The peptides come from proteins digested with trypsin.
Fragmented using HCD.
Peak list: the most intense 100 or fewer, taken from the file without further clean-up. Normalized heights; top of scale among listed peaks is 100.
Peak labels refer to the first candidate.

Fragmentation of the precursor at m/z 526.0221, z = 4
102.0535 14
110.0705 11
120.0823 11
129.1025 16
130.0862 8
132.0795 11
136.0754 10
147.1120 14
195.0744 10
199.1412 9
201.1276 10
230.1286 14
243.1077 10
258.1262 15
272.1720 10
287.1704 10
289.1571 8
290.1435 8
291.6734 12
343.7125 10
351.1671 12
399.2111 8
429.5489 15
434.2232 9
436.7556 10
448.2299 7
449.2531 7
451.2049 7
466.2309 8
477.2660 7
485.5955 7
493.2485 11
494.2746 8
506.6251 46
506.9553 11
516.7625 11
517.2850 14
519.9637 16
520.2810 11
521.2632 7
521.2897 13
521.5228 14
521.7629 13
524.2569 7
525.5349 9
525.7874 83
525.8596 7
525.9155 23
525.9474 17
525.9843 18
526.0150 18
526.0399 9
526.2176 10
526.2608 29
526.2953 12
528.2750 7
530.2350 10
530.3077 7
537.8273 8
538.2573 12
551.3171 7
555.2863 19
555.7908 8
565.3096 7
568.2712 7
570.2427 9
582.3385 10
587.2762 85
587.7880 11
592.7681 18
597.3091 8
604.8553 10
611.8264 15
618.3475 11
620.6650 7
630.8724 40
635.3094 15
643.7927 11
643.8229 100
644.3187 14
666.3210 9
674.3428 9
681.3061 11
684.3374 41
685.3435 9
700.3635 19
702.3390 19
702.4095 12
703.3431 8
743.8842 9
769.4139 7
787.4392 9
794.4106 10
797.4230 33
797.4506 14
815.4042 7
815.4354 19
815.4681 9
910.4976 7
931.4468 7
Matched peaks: y1 +K (147.1120); y3 +M(ox)G (351.1671); y6 +C(cam)AV (681.3061); y8 +HI (931.4468); y8^2 (466.2309); y10^2 +NQ (587.2762); y11^2 +L (643.8229); y11^3 (429.5489); y12^2 +L (700.3635); y13^2 +S (743.8842); y15^3 +ES (568.2712); b4 (528.2750); b6 +SS (702.3390); b7 +L (815.4354); y1-18 (129.1025); y1-17 (130.0862); y3-64 (287.1704); y11-17^2 (635.3094); b5-18 (597.3091); b6-18 (684.3374); b7-18 (797.4230); b7-18^2 (399.2111); b8-18 (910.4976); a1 (102.0535); a6 (674.3428); prec-18^4 (521.5228); prec-17^4 (521.7629); prec^4 (526.0150); LNQH internal (493.2485); Imm-H (110.0705); prec^4 13C (526.2608); y11^2 13C (644.3187); b6-18 13C (685.3435); b6 13C (703.3431)
Putative peptide: ELRESSLLNQHIC(cam)AVM(ox)GK
P(correct): 0.99
Mods: carbamidomethylation on C13 and oxidation on M16; Molecular formula: C87H149N27O29S2; Calculated monoisotopic mass: 2100.0456 Da; Precursor mass error: +6.5 ppm; Cleavages seen: 10 of 17; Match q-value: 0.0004; Measured neutral mass: 2100.059 Da; Residues the ladder does not order: E1-R3, N9-Q10, H11-I12, C13-V15, M16-G17